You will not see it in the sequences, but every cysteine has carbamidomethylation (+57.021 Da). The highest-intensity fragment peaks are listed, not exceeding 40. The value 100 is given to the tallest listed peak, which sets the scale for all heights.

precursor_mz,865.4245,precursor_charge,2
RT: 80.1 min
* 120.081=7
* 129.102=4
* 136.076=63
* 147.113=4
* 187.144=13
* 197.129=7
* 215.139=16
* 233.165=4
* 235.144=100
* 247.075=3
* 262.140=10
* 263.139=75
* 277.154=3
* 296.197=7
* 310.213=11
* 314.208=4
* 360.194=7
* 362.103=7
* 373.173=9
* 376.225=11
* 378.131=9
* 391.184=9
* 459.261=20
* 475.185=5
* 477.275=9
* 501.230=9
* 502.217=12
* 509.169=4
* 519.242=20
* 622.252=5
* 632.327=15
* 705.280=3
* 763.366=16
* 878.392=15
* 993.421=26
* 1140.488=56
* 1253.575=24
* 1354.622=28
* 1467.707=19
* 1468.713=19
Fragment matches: F immonium = 120.08, y1-H2O = 129.10, Y immonium = 136.08, y1 = 147.11, int(LT-CO) = 187.14, int(LT-H2O) = 197.13, int(LT) = 215.14, a2 = 235.14, int(DM) = 247.08, y2 = 262.14, b2 = 263.14, int(VLT-H2O) = 296.20, int(VLT) = 314.21, int(DDM) = 362.10, y3-H2O = 373.17, b3 = 376.23, int(FDD) = 378.13, y3 = 391.18, b4-H2O = 459.26, int(DDML) = 475.19, b4 = 477.28, y4-H2O = 501.23, y4-NH3 = 502.22, int(FDDM) = 509.17, y4 = 519.24, y5 = 632.33, y6 = 763.37, y7 = 878.39, y8 = 993.42, y9 = 1140.49, y10 = 1253.58, y11 = 1354.62, y12 = 1467.71, b12 = 1468.71
Candidate: YVLTLFDDMLQEDK (almost certain)
Mods: none | Elemental formula: C78H120N16O26S | Precursor mass error: +3.7 ppm | Matched intensity: 95% | Bonds covered: 12 of 13 | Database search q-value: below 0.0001 | Measured neutral mass: 1728.834 Da

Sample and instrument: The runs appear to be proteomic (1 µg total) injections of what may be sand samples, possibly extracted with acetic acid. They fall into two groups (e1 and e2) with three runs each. Digest: trypsin. Tandem mass spectra were obtained by HCD.